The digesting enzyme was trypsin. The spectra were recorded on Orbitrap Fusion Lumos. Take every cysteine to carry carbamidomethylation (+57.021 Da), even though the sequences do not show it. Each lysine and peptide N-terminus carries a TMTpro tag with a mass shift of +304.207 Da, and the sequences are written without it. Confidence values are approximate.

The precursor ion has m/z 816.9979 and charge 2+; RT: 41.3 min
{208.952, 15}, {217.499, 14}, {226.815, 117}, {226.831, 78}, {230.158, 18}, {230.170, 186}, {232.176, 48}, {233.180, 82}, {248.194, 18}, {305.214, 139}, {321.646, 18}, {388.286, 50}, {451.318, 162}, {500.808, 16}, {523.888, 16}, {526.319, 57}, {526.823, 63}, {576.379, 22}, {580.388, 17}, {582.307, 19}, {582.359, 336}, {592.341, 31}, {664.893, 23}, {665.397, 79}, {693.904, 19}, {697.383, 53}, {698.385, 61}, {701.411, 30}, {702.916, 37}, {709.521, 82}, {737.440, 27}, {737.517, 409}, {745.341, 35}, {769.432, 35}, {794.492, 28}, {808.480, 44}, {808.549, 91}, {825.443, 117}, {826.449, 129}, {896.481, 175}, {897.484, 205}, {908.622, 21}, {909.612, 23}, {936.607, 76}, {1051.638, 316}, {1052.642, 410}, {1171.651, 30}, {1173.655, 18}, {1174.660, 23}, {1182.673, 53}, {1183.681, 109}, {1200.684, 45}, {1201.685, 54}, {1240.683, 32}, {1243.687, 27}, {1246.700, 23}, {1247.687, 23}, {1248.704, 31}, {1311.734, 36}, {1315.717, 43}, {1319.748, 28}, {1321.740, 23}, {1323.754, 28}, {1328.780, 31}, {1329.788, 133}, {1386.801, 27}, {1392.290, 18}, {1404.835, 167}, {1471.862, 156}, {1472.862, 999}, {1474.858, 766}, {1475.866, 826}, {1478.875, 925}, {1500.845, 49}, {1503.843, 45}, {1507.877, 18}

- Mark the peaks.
  451.318: y1 +K, 582.359: y2 +M, 697.383: y3 +D, 825.443: y5 +GA, 896.481: y6 +A, 737.517: b1 +K, 808.549: b2 +A, 936.607: b4 +GA, 1051.638: b5 +D, 526.319: b5++, 1182.673: b6 +M, 709.521: a1, 808.480: precursor-NH3++, 305.214: tag ion, 526.823: b5++ iso1, 1052.642: b5 iso1

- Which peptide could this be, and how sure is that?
  KAGADMK
Confidence: very high, 98%
Next best: none found

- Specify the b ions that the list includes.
  b1, b2, b4, b5 and b6.

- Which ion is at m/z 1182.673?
  m/z 1182.673 is labelled b6, which refers to the first 6 residues (KAGADM), charge 1+.